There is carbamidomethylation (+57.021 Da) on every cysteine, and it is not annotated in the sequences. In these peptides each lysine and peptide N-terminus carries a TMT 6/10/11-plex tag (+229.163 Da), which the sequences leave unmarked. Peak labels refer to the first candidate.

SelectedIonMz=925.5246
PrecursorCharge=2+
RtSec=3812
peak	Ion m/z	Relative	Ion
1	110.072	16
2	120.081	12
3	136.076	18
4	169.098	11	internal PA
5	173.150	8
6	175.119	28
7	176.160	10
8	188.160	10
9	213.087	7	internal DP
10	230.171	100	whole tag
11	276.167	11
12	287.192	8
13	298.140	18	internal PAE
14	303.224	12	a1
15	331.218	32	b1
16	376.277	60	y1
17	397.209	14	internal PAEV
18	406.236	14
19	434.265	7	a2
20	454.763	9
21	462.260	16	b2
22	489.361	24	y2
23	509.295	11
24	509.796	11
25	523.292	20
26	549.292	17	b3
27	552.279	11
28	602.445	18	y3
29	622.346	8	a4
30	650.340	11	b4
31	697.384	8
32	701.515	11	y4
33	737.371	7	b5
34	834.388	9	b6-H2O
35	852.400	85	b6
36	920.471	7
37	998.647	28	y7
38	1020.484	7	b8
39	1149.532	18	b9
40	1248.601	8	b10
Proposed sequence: TMSTSDPAEVLIK (99%)
Theoretical neutral mass: 1849.0272 Da | Precursor mass error: +4.0 ppm | Intensity explained: 71% | Bonds covered: 11 of 12 | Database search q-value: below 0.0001 | From protein: Protein LYRIC (Mtdh, Q80WJ7) | Residues: 489-501 | Measured neutral mass: 1849.035 Da

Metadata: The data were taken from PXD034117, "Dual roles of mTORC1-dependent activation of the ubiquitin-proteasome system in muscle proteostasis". Organism(s): Mus musculus. Experimental condition: material: skeletal muscle. Digestion of the proteins employed trypsin. The instrument used was Q Exactive HF.